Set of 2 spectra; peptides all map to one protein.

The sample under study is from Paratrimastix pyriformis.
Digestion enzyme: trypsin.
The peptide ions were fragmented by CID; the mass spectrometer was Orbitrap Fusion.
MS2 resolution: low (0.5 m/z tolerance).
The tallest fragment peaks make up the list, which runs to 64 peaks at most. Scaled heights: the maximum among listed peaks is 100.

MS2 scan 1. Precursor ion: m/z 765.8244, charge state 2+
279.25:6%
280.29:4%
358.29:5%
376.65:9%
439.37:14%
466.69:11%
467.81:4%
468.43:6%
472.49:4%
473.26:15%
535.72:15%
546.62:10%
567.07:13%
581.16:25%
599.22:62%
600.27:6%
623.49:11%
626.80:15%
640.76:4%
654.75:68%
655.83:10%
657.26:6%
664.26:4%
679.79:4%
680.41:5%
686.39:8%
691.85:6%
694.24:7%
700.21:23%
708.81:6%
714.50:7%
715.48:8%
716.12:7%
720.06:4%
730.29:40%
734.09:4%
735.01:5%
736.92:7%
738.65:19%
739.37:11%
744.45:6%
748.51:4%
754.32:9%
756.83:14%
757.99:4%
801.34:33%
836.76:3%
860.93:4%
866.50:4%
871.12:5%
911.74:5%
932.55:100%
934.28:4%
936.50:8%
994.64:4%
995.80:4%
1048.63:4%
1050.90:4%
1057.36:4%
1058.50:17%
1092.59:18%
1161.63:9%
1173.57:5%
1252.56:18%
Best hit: (tmt)-QDPC(cam)AMC(cam)C(cam)FL
P(correct): 99%
Annotated peaks: 279.25 [y2+], 439.37 [y3+], 599.22 [y4+], 801.34 [y6+], 1058.50 [y8+], 1173.57 [y9+], 358.29 [b1+], 473.26 [b2+], 932.55 [b6+], 1092.59 [b7+], 1252.56 [b8+], 581.16 [y4-H2O+], 730.29 [y5+ or b4+], 756.83 [precursor-H2O++], 600.27 [y4+ isotope]

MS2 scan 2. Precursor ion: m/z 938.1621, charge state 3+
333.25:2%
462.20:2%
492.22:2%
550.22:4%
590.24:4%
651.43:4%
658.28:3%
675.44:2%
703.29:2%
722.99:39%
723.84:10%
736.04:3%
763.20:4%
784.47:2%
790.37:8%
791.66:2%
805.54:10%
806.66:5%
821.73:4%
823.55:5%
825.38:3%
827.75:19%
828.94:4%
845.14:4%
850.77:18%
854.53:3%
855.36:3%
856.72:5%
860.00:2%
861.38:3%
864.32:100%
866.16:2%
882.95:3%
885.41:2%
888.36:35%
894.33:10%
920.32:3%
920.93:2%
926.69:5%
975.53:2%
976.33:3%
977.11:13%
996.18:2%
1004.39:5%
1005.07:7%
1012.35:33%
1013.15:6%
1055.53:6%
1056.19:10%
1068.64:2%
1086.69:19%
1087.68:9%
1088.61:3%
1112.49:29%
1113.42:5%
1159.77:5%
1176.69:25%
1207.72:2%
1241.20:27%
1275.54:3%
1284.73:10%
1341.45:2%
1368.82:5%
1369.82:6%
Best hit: (tmt)-YVSLLPAADERPGQPQASLQESLN
P(correct): 99%
Annotated peaks: 333.25 [y3+], 462.20 [y4+], 590.24 [y5+], 703.29 [y6+], 790.37 [y7+], 861.38 [y8+], 1086.69 [y10+], 1368.82 [y13+], 827.75 [y15++], 492.22 [b2+], 805.54 [b5+], 1159.77 [b9+], 722.99 [b11++], 864.32 [b14++], 1012.35 [b17++], 1112.49 [b19++], 1068.64 [y10-H2O+], 806.66 [b5+ isotope], 1087.68 [y10+ isotope], 1369.82 [y13+ isotope]

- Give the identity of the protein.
  Ribonuclease TUDOR 1 (PAPYR_394, A0ABQ8UVL2).

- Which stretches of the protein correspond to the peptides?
  QDPCAMCCFL (776-785), YVSLLPAADERPGQPQASLQESLN (827-850).

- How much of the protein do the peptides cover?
  Sequence coverage: 34/917 residues, 4%.